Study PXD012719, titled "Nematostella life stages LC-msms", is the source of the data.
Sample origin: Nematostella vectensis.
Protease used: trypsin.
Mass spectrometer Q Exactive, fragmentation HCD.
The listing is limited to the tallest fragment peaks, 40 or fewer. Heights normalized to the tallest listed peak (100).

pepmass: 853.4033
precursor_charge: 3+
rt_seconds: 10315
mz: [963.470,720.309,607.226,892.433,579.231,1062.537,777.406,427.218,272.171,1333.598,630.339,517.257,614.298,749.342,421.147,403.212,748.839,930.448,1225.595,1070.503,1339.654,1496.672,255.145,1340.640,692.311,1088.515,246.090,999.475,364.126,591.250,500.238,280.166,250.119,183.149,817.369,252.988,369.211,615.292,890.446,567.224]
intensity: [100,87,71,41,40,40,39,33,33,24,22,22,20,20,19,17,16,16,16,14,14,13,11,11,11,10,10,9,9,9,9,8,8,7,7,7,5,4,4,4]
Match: [-17.0265]-QHDGWLPISAMNYVADFLNMPR (0.99)
Chemical formula: C116H168N30O32S2 | Share of listed intensity explained: 88% | Backbone bonds with an ion: 17 of 21 | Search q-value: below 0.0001 | From protein: NADH dehydrogenase [ubiquinone] flavoprotein 2, mitochondrial (NEMVEDRAFT_v1g90754, A7RRK0) | Location: 65-86 | Residues whose order the peaks leave open: Q1-D3, S9-A10, P21-R22
Matched peaks: 272.17 [y2] | 403.21 [y3] | 517.26 [y4] | 630.34 [y5] | 777.41 [y6] | 892.43 [y7] | 963.47 [y8] | 1062.54 [y9] | 1225.60 [y10] | 1339.65 [y11] | 364.13 [b3] | 421.15 [b4] | 607.23 [b5] | 720.31 [b6] | 817.37 [b7] | 930.45 [b8] | 1088.52 [b10] | 1333.60 [b12] | 1496.67 [b13] | 748.84 [b13 2+] | 255.15 [y2-NH3] | 999.48 [b9-H2O] | 1070.50 [b10-H2O] | 579.23 [a5] | 692.31 [a6] | 246.09 [internal-MN] | 369.21 [internal-PISA] | 614.30 [internal-PISAMN] | 749.34 [b13 2+ 13C]